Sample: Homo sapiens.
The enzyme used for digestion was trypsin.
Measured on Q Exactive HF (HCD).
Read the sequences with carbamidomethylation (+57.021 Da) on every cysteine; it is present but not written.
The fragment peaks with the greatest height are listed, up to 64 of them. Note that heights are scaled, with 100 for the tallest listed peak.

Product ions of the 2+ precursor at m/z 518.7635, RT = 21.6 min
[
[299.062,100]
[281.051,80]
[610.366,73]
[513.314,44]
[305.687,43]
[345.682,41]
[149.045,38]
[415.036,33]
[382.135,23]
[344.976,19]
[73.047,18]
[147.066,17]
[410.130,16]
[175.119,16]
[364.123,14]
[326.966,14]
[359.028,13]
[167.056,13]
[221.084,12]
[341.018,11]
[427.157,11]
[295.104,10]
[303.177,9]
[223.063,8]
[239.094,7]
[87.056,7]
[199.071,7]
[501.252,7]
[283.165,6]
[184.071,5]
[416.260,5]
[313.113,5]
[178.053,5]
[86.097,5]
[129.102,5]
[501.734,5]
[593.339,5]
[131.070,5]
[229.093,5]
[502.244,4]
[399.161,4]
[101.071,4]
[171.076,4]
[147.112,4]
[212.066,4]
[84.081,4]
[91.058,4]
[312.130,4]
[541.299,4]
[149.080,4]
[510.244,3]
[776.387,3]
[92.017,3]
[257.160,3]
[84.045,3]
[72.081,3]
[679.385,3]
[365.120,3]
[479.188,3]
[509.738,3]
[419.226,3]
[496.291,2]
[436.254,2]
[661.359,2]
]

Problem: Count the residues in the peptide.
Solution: Peptide length = 9 residues.

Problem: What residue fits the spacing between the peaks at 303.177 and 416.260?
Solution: The gap is 113.083, which matches leucine or isoleucine (L/I), residue mass 113.084.

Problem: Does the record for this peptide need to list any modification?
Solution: Reportable modification: yes; cyclisation to pyroglutamate on the N-terminus.

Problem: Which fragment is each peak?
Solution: a(1) at 84.045 | imm(L/I) at 86.097 | imm(N) at 87.056 | imm(Q) at 101.071 | a(2) at 171.076 | y(1) at 175.119 | b(2) at 199.071 | y(4)++ at 257.160 | b(3)-H2O at 295.104 | y(2) at 303.177 | y(5)++ at 305.687 | b(3) at 313.113 | a(4) at 399.161 | b(4)-NH3 at 410.130 | y(3) at 416.260 | b(4) at 427.157 | int PPLQ at 436.254 | y(4)-NH3 at 496.291 | p-NH3++ at 510.244 | y(4) at 513.314 | y(5)-NH3 at 593.339 | y(5) at 610.366

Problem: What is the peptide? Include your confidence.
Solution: (-17.03)-QSNNPPLQR
Confidence: confident

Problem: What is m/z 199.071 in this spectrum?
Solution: The annotation at m/z 199.071 is b(2), which stands for the first 2 residues (QS), charge 1+.

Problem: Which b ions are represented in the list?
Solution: b2, b3 and b4.

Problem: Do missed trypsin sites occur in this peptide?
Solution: There are none.